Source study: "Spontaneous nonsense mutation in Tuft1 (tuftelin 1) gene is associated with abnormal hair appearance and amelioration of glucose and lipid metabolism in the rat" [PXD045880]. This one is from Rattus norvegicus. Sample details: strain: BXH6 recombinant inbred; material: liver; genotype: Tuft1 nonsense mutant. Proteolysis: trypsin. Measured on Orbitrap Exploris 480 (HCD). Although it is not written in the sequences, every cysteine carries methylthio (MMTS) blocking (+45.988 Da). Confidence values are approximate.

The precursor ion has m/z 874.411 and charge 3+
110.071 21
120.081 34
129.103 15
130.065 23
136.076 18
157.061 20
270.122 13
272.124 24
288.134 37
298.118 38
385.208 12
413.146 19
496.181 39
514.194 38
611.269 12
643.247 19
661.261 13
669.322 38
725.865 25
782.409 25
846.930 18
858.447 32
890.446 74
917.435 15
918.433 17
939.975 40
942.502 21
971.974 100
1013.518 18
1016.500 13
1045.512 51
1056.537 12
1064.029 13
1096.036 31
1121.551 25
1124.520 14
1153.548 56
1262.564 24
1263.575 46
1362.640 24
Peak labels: y5 = 611.269, y10 = 1124.520, y12++ +GR = 669.322, y13++ +L = 725.865, y14++ +I = 782.409, y15++ +E = 846.930, y16++ +S = 890.446, y17++ +Y = 971.974, y18++ +F = 1045.512, y19++ +T = 1096.036, y20++ +D = 1153.548, y1-H2O = 129.103, y16-CH4SO++ = 858.447, y17-CH4SO++ = 939.975, y18-CH4SO++ = 1013.518, y19-CH4SO++ = 1064.029, y20-CH4SO++ = 1121.551, b2-H2O = 298.118, b3-H2O = 413.146, b4-H2O = 514.194, b5-H2O = 661.261, a2 = 288.134, imm. F = 120.081, imm. Y = 136.076
Rank 1: EWDTFYSEILGRPTTVDETM[Oxidation]SK
How sure: secure, 99%
PTMs: oxidation on M20 | Formula: C115H173N27O41S | Theoretical neutral mass: 2620.2003 Da | Intensity explained: 70% | Bond coverage: 11 of 21 | Order not shown by the fragments: E1-W2, G11-R12, P13-D17, E18-K22